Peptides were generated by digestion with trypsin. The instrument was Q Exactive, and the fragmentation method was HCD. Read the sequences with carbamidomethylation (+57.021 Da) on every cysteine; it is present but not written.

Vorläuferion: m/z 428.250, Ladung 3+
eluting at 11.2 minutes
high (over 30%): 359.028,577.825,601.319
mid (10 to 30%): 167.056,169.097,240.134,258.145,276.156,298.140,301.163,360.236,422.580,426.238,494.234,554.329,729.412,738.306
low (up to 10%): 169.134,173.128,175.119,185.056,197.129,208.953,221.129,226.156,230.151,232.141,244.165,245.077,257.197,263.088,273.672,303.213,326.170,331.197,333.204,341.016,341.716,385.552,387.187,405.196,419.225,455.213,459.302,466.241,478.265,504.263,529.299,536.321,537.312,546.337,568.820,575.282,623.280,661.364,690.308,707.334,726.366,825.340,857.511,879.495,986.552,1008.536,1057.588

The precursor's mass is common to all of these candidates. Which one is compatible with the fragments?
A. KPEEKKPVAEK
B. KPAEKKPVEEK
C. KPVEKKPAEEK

B (KPAEKKPVEEK).

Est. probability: 0.99
Fragment matches:
y2 +EK: 276.16
y3 +E: 405.20
y4 +V: 504.26
y5 +P: 601.32
y5++: 301.16
y6 +K: 729.41
y7 +K: 857.51
y8 +E: 986.55
y9 +A: 1057.59
y9++: 529.30
y10++ +P: 577.83
y10+++: 385.55
b2 +KP: 226.16
b4 +AE: 426.24
b5 +K: 554.33
b6++ +K: 341.72
b10++: 568.82
y2-H2O: 258.15
y3-H2O: 387.19
b5-H2O: 536.32
b6-NH3++: 333.20
int(PA): 169.10
int(PV-CO): 169.13
int(PV): 197.13
int(KK): 257.20
int(PAE): 298.14
int(PVE): 326.17
int(PVEE): 455.21